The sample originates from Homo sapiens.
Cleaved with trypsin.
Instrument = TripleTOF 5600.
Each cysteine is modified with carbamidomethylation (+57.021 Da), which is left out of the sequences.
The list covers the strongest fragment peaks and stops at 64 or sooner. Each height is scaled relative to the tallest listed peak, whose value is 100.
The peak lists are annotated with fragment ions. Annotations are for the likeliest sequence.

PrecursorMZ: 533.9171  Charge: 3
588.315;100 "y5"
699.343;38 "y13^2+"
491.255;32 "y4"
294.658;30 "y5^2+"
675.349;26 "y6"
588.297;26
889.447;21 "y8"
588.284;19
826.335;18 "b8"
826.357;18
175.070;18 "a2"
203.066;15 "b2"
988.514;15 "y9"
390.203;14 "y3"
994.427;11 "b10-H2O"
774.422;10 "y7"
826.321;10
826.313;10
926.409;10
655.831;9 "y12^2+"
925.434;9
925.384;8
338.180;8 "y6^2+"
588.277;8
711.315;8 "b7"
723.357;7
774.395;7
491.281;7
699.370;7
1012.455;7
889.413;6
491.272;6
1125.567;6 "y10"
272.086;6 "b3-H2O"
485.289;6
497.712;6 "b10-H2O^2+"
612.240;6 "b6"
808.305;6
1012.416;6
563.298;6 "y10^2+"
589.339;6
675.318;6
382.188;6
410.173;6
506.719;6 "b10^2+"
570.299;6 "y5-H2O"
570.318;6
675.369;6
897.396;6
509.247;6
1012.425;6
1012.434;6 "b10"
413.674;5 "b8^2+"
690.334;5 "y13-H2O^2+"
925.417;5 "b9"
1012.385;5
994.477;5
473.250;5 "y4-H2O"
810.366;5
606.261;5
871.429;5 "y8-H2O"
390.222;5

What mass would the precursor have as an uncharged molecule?
Applying (m/z − 1.00728) × 3 yields 1598.729 Da.

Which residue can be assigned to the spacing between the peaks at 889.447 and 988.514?
The gap comes to 99.067. The residue that fits is valine (V), residue mass 99.068.

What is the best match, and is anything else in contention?
DSSGQHVDVSPTSQR (99%)